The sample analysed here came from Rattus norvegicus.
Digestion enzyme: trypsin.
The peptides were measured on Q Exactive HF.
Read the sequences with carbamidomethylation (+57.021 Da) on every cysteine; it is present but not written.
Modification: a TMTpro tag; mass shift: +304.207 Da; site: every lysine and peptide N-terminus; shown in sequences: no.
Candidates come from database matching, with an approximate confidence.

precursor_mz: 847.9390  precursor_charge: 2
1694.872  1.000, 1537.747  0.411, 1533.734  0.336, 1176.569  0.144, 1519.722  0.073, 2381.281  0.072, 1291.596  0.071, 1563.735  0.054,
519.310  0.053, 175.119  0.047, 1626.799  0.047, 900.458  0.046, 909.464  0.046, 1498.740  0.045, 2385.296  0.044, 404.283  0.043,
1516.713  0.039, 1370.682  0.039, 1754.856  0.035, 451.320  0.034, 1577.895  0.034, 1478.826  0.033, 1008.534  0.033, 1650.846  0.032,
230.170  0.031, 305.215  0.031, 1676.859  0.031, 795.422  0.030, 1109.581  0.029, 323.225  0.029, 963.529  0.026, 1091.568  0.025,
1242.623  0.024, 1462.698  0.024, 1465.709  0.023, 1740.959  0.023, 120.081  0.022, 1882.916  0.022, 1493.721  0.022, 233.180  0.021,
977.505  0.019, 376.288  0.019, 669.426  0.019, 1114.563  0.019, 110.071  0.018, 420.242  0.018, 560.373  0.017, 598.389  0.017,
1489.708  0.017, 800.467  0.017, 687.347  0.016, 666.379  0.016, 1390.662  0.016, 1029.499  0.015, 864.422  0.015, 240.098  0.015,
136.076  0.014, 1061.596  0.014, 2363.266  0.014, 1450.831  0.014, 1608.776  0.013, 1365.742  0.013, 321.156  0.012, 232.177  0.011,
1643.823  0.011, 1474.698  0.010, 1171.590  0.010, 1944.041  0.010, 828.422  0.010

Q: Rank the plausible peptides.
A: VDFENVTFTYR, probability 99%

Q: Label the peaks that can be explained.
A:
y1 175.12
y5 687.35
y7 900.46
y8 1029.50
y9 1176.57
y10 1291.60
b1 404.28
b2 519.31
b3 666.38
b4 795.42
b5 909.46
b6 1008.53
b7 1109.58
y2-NH3 321.16
b7-H2O 1091.57
a1 376.29
precursor 1694.87
immonium F 120.08
immonium Y 136.08
cleaved tag 305.22